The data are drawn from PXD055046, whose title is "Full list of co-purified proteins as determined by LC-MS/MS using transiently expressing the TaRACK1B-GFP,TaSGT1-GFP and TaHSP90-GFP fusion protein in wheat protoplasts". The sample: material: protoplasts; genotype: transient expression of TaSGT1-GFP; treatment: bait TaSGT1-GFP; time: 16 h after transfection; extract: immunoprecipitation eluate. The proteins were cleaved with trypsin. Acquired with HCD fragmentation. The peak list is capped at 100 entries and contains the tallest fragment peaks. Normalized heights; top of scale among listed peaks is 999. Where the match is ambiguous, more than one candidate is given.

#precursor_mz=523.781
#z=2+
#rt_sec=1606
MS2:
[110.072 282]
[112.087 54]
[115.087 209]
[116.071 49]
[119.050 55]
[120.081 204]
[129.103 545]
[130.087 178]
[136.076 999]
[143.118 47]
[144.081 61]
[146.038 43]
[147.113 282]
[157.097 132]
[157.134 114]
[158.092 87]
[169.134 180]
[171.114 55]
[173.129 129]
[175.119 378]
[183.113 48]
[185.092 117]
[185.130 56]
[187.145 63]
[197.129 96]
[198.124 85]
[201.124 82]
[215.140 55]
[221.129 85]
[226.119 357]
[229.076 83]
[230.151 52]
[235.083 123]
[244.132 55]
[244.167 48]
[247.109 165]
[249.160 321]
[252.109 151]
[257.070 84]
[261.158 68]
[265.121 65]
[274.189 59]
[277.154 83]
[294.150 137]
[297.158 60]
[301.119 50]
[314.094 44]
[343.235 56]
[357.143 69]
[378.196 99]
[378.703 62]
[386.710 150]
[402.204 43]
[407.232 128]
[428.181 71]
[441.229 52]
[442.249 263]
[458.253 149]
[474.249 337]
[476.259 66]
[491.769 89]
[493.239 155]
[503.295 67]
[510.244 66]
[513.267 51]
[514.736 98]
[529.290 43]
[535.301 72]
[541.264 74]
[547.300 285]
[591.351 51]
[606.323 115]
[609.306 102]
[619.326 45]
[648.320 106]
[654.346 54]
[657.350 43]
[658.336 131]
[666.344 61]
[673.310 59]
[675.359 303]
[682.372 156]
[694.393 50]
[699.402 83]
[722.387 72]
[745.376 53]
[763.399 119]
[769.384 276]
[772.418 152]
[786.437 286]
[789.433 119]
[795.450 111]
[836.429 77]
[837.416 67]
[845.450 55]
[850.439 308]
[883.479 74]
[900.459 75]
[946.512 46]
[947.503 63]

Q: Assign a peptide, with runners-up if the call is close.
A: VPSGDAILM[Oxidation]K
How sure: confident
Not ruled out: none close

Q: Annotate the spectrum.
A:
129.103 → y1-H2O
130.087 → y1-NH3
147.113 → y1
169.134 → a2
197.129 → b2
230.151 → y2-CH4SO
294.150 → y2
343.235 → y3-CH4SO
407.232 → y3
442.249 → y9-CH4SO 2+
474.249 → y9 2+
503.295 → y4-NH3
591.351 → y5
699.402 → y7-CH4SO
763.399 → y7
786.437 → y8-CH4SO
850.439 → y8
900.459 → b9
947.503 → y9

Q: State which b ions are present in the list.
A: b2 and b9.

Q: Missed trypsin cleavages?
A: None.

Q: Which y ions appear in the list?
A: y1, y2, y3, y5, y7, y8 and y9.